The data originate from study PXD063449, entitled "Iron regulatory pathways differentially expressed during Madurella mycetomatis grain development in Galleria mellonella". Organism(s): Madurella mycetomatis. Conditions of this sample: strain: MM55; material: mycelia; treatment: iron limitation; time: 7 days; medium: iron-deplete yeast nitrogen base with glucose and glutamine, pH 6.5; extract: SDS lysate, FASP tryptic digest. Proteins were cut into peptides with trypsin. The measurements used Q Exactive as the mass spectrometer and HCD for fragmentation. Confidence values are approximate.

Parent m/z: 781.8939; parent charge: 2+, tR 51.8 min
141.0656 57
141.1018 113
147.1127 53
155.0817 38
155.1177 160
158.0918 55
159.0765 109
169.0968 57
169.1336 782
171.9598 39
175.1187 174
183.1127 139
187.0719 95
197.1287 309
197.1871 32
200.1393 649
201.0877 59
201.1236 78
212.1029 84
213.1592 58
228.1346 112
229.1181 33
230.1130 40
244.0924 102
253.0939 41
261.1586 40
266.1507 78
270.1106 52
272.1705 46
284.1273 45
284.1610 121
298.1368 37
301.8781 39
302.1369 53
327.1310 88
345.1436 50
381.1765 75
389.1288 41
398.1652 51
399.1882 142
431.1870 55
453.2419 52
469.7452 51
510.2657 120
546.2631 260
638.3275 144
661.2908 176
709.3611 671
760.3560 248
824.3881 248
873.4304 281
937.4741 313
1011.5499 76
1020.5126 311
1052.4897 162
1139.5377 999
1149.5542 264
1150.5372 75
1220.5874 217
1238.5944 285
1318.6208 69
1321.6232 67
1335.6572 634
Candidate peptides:
#1 NIPVSDLDAQFTSR [confident, 99%]
Mods: none | Chemical formula: C67H107N19O24 | Calculated monoisotopic mass: 1561.7736 Da | Error: -0.2 ppm | Bonds covered: 10 of 13 | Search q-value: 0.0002 | From protein: Galactokinase (MMYC01_209726, A0A175VQZ9) | Organism: Madurella mycetomatis | Peptide ends: one end was not made by the enzyme | Stretches of unproven order: N1-I2, F11-S13
Marked peaks: 158.0918 [y(1)-NH3]; 159.0765 [internal DA-CO]; 169.1336 [internal PV-CO]; 175.1187 [y(1)]; 187.0719 [internal DA]; 197.1287 [internal PV]; 200.1393 [a(2)]; 201.1236 [internal DL-CO]; 228.1346 [b(2)]; 229.1181 [internal DL]; 266.1507 [internal PVS-H2O]; 284.1610 [internal PVS]; 302.1369 [internal VSD]; 399.1882 [internal PVSD]; 510.2657 [y(4)]; 638.3275 [y(5)]; 709.3611 [y(6)]; 824.3881 [y(7)]; 937.4741 [y(8)]; 1052.4897 [y(9)]; 1139.5377 [y(10)]; 1220.5874 [y(11)-H2O]; 1238.5944 [y(11)]; 1318.6208 [y(12)-NH3]; 1335.6572 [y(12)]